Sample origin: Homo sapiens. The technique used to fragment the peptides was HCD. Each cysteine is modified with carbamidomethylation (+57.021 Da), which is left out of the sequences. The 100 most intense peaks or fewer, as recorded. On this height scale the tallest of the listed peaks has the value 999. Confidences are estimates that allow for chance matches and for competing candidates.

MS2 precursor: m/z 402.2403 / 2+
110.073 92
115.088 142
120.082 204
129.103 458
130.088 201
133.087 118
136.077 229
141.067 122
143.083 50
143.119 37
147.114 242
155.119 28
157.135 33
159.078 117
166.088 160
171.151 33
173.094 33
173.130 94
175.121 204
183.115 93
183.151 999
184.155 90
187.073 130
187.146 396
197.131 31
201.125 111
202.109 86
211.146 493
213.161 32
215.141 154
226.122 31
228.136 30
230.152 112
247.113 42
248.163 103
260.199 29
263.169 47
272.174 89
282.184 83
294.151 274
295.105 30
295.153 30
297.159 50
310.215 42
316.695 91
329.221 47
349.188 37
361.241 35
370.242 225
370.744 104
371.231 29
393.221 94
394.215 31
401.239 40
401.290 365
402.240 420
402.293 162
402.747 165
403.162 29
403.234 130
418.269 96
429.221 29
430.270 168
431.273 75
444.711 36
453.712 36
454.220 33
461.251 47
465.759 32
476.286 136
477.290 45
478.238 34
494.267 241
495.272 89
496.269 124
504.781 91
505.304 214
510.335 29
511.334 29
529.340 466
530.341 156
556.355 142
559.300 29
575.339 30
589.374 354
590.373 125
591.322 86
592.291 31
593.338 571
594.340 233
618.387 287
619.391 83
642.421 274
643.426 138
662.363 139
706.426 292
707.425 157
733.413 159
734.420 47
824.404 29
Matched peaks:
* 147.114 = y1
* 294.151 = y2
* 393.221 = y3
* 494.267 = y4
* 593.338 = y5
* 706.426 = y6
* 211.146 = b2
* 310.215 = b3
* 510.335 = b5
* 129.103 = y1-H2O
* 130.088 = y1-NH3
* 230.152 = y2-CH4SO
* 329.221 = y3-CH4SO
* 430.270 = y4-CH4SO
* 529.340 = y5-CH4SO
* 642.421 = y6-CH4SO
* 183.151 = a2
* 370.242 = precursor-CH4SO^2
* 402.240 = precursor^2
* 184.155 = a2 iso1
* 295.153 = y2 iso1
* 370.744 = precursor-CH4SO^2 iso1
* 431.273 = y4-CH4SO iso1
* 495.272 = y4 iso1
* 530.341 = y5-CH4SO iso1
* 594.340 = y5 iso1
* 643.426 = y6-CH4SO iso1
* 707.425 = y6 iso1
Best match: PLVTVM(ox)K (prob. 99%)
Elemental formula: C36H66N8O10S
Monoisotopic mass: 802.4623 Da
Explained intensity: 49%
Protein: 26S proteasome regulatory subunit 4 (PSMC1, P62191)
Location: 169-175
Measured neutral mass: 802.466 Da